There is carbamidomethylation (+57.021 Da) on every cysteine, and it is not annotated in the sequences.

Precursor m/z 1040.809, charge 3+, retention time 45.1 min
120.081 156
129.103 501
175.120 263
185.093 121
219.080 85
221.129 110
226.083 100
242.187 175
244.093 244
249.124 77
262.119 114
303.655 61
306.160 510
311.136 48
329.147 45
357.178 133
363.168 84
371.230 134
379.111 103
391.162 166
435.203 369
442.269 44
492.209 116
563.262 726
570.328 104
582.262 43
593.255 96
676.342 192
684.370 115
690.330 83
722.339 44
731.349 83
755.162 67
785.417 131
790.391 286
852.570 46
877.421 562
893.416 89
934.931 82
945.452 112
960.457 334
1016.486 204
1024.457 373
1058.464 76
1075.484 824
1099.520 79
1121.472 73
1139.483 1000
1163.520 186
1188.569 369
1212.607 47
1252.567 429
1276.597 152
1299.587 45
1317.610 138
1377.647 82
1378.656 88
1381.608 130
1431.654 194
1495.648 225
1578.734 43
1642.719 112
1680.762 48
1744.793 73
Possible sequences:
- LKEAQNTCAM[Oxidation]LTTFNEIDM[Oxidation]SNIQEMR, near certain, 99%
Formula: C127H210N36O47S4
Calculated mass: 3119.4032 Da
Bond coverage: 24 of 25
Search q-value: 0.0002
Source protein: Dihydrolipoyllysine-residue succinyltransferase component of 2-oxoglutarate dehydrogenase complex, mitochondrial (DLST, P36957)
Taxon: Homo sapiens
Precursor neutral mass: 3119.405 Da
Labelled peaks:
120.081 156 (immonium F)
129.103 501 (none)
175.120 263 (y1)
185.093 121 (none)
219.080 85 (int AM[Oxidation])
221.129 110 (int TF-28)
226.083 100 (int NE-18)
242.187 175 (b2)
244.093 244 (int NE)
249.124 77 (int TF)
262.119 114 (int FN)
303.655 61 (none)
306.160 510 (y2)
311.136 48 (int EAQ-18)
329.147 45 (int EAQ)
357.178 133 (int NEI)
363.168 84 (int TFN)
371.230 134 (b3)
379.111 103 (int CAM[Oxidation])
391.162 166 (int FNE)
435.203 369 (y3)
442.269 44 (b4)
492.209 116 (int TFNE)
563.262 726 (y4)
570.328 104 (b5)
582.262 43 (b10(2+))
593.255 96 (none)
676.342 192 (y5)
684.370 115 (b6)
690.330 83 (none)
722.339 44 (none)
731.349 83 (none)
755.162 67 (none)
785.417 131 (b7)
790.391 286 (y6)
852.570 46 (none)
877.421 562 (y7)
893.416 89 (none)
934.931 82 (b16(2+))
945.452 112 (b8)
960.457 334 (y8-64)
1016.486 204 (b9)
1024.457 373 (y8)
1058.464 76 (none)
1075.484 824 (y9-64)
1099.520 79 (b10-64)
1121.472 73 (y9-18)
1139.483 1000 (y9)
1163.520 186 (b10)
1188.569 369 (y10-64)
1212.607 47 (b11-64)
1252.567 429 (y10)
1276.597 152 (b11)
1299.587 45 (none)
1317.610 138 (y11-64)
1377.647 82 (b12)
1378.656 88 (b12 isotope)
1381.608 130 (y11)
1431.654 194 (y12-64)
1495.648 225 (y12)
1578.734 43 (y13-64)
1642.719 112 (y13)
1680.762 48 (none)
1744.793 73 (none)

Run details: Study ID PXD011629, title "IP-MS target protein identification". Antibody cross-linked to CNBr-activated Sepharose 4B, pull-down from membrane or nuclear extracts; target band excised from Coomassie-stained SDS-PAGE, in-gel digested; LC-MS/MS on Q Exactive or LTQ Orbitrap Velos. The enzyme used for digestion was trypsin. Fragment ions were generated by HCD.